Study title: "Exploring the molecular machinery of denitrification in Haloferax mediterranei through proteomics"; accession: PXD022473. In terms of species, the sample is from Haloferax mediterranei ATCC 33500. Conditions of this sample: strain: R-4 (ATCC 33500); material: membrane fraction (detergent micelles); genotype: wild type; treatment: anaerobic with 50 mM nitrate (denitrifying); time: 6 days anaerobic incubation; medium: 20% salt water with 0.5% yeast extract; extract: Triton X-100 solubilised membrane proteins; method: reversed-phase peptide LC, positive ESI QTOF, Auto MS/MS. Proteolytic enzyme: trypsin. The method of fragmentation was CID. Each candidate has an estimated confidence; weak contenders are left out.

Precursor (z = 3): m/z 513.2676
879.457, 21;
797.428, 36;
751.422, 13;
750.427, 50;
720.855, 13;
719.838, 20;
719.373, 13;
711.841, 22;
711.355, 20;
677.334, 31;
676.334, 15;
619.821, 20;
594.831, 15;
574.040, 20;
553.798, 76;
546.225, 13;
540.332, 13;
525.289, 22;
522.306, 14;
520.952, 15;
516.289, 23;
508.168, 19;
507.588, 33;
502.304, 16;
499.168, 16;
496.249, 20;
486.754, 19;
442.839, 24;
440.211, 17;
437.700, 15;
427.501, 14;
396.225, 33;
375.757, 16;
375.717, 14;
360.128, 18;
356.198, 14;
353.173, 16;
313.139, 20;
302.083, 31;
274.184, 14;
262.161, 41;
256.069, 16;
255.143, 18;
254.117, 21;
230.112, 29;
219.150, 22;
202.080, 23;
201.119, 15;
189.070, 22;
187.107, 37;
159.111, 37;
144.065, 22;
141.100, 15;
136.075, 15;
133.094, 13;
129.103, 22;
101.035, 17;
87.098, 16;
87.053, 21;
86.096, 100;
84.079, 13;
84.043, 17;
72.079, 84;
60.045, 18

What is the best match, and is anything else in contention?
{"VSNMGGLEPEHIVR": 0.99}

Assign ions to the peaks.
274.184: y2+
750.427: y6+
375.717: y6++
879.457: y7+
525.289: y9++
553.798: y10++
676.334: y12++
187.107: b2+
546.225: b6+
516.289: y9-H2O++
711.355: y13-NH3++
159.111: a2+
507.588: precursor-NH3+++
60.045: imm(S)
72.079: imm(V)
84.043: imm(E-H2O)
86.096: imm(L/I)
87.053: imm(N)
87.098: imm(L/I) 13C

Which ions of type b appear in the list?
b2 and b6.

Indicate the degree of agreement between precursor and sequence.
m/z calculated: 513.2646. Resulting error: +5.9 ppm.